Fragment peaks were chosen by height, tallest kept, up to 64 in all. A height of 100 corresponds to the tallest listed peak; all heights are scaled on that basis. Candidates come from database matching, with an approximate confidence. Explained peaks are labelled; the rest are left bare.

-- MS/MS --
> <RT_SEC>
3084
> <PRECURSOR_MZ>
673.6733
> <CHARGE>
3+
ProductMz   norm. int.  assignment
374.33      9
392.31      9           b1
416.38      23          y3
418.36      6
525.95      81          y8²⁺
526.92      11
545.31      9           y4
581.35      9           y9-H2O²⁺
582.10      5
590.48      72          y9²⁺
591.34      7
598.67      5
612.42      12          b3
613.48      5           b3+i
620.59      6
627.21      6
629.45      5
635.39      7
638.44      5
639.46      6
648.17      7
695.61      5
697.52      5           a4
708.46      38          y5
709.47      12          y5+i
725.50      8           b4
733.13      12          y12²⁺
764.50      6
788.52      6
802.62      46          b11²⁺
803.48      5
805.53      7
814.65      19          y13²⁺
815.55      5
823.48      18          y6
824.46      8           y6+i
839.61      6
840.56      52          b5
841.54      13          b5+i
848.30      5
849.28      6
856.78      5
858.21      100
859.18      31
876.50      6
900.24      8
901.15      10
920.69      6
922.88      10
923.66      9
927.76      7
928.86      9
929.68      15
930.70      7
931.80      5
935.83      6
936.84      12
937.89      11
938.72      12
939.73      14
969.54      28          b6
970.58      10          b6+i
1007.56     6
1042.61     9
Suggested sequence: [iTRAQ8plex]-SYGIDEARDYEIQR
Certainty: confident, 99%
PTMs: an iTRAQ 8-plex tag on the N-terminus
Elemental formula: C80[13C]7H135N24[15N]O30
Monoisotopic mass: 2018.0012 Da
Mass error: -1.5 ppm
Observed mass: 2017.998 Da
Residues the ladder does not order: A7-R8, I12-R14

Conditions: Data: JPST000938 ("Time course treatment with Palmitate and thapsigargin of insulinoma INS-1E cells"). Taxon: Rattus rattus. Recorded for this sample: material: INS-1E insulinoma cells; strain: INS-1E. The protease used was trypsin. Fragmentation was carried out by CID, with LTQ Orbitrap Velos as the instrument. Fragments were measured at unit resolution, so match them within 0.5 m/z.